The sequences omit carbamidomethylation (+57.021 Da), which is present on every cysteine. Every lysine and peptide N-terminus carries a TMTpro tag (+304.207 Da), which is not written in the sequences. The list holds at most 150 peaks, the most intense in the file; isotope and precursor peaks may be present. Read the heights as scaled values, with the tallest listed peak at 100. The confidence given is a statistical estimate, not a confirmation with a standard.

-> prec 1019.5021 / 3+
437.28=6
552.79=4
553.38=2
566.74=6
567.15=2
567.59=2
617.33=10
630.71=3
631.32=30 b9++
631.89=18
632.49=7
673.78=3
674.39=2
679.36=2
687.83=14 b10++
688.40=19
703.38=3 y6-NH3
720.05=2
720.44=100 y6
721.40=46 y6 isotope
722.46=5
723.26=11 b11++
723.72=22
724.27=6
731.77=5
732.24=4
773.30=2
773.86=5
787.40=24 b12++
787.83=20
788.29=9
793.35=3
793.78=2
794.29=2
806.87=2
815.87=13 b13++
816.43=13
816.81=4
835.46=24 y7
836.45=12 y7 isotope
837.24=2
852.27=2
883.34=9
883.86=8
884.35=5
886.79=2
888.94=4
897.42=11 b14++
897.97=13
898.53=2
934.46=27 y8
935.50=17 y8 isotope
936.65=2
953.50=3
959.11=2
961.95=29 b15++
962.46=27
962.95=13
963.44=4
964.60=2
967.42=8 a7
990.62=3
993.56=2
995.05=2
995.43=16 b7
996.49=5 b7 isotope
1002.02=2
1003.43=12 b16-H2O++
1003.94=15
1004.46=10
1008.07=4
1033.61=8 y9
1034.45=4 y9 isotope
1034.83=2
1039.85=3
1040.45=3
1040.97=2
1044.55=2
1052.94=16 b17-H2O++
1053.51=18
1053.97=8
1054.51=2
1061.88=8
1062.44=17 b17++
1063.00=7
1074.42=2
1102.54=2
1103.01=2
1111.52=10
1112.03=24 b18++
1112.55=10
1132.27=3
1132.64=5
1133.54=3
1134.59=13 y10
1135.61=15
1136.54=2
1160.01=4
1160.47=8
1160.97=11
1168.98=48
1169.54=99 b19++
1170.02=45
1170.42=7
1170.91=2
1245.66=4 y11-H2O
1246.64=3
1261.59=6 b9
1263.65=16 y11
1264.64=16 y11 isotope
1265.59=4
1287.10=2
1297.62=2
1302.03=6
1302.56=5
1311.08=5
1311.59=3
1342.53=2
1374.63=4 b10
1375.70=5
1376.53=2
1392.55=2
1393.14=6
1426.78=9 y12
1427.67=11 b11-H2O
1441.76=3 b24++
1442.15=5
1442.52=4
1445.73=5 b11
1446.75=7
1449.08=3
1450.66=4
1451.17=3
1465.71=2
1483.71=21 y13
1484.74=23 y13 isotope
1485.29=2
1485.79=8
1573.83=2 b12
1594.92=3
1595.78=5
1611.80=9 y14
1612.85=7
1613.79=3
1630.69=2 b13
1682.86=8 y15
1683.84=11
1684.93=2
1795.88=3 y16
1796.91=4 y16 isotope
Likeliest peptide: CGTGLSDHELAQGYETVVDPSVYVR
Reliability: 0.99
Mods: only the fixed ones
Chemical formula: C126[13C]7H207N33[15N]2O45S
Calculated monoisotopic mass: 3055.4882 Da
Error: -1.2 ppm
Bonds covered: 13 of 24
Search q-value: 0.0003
Organism: Streptomyces formicae

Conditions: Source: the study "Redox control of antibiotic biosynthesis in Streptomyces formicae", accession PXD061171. Sampled organism(s): Streptomyces formicae. The sample was digested using trypsin. Instrument = Orbitrap Eclipse; fragmentation = CID. Expect fragment mass errors of up to 0.5 m/z.